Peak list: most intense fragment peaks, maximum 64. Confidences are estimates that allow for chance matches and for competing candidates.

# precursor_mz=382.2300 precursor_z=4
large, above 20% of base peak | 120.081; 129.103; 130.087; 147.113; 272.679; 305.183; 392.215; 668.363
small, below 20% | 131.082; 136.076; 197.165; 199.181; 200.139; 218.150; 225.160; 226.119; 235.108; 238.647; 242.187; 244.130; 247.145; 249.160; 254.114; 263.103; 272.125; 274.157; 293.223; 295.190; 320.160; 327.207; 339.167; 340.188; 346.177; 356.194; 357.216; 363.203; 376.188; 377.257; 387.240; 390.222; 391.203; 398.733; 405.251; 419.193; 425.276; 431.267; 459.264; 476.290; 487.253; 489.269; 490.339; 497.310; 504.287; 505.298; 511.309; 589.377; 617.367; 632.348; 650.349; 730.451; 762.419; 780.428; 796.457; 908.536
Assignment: LKDFLIKYISSAK 99%
Modified residues: none; Elemental formula: C73H120N16O19; Mass error: -0.4 ppm; Precursor neutral mass: 1524.891 Da; Residues whose order the peaks leave open: L1-K2
Marked peaks:
129.103  y1-18
392.215  y4
147.113  y1
668.363  y6
305.183  y3
130.087  y1-17
120.081  imm F
136.076  imm Y
242.187  b2
218.150  y2
235.108  internal-DF-28
376.188  internal-DFL
263.103  internal-DF
405.251  internal-IKY
505.298  y5
504.287  b4
617.367  b5
357.216  b3
476.290  a4
730.451  b6
650.349  y6-18
796.457  y7
244.130  b4-17^2+
340.188  b3-17
487.253  b4-17
225.160  b2-17
398.733  y7^2+
200.139  y2-18
489.269  internal-DFLI
511.309  b8^2+
390.222  y7-17^2+

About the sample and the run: The sample comes from Homo sapiens. Peptides were produced with trypsin as the protease. The fragmentation method was HCD.